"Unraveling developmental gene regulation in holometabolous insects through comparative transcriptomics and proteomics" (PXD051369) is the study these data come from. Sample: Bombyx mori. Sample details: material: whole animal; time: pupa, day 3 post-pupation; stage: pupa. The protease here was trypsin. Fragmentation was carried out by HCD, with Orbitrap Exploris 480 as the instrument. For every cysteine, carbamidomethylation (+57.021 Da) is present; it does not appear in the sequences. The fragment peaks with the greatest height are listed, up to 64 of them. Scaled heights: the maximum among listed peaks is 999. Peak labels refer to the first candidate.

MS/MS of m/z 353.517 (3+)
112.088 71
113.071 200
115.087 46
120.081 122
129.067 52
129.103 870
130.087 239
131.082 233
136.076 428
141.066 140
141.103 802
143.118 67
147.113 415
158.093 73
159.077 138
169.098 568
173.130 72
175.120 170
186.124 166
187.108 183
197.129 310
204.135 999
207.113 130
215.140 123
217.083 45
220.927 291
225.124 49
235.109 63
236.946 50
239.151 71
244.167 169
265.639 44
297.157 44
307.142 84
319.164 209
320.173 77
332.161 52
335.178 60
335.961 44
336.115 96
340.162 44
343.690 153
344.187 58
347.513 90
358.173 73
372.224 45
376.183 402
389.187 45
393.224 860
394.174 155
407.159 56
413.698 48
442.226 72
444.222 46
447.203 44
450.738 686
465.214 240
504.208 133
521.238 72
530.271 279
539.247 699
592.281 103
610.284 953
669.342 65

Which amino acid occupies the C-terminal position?
R = arginine.

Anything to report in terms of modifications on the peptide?
No.

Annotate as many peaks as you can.
  393.224 y7++
  450.738 y8++
  530.271 y5+
  131.082 a2+
  175.120 y1+
  343.690 y6++
  141.066 b2-H2O+
  159.077 b2+
  347.513 prec-H2O+++
  158.093 y1-NH3+
  442.226 y8-NH3++
  112.088 imm(R-NH3)
  669.342 y6-NH3+
  335.178 y6-NH3++
  265.639 y5++

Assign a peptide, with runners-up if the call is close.
GTDVRPNSGR - 99%

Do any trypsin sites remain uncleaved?
No, none.

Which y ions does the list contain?
y1, y5, y6, y7 and y8.